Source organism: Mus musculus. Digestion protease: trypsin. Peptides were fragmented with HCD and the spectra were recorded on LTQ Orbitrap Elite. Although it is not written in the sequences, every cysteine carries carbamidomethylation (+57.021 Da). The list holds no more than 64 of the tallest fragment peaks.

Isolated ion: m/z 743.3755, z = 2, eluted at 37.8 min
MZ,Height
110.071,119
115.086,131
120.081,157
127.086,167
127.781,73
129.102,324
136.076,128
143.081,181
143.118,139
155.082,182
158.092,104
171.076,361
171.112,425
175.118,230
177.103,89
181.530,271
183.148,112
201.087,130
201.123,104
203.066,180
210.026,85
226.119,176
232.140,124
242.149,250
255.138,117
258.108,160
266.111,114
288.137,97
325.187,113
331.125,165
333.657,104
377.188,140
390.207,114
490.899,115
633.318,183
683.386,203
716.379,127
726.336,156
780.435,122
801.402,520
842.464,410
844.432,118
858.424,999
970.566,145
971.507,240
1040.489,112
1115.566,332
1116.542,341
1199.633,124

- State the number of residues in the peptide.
  16 amino acid residues.

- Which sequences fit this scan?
  VAAEGSLGPAGWSAGR (prob. 99%)

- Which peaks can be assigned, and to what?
  y1 (175.118) | y2 (232.140) | y4 (390.207) | y6 (633.318) | y8 (801.402) | y9 (858.424) | y10 (971.507) | y12 (1115.566) | b2 (171.112) | b3 (242.149) | y1-NH3 (158.092) | a2 (143.118) | GPA internal (226.119) | AEG internal (258.108)

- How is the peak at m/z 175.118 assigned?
  The peak at m/z 175.118 is assigned to y1, which represents the last residue (R), charge 1+.

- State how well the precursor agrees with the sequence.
  That is an error of -0.5 ppm, since the calculated m/z is 743.3759.

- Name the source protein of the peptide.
  Selenide, water dikinase 2 (Sephs2, P97364), residues 18 to 33.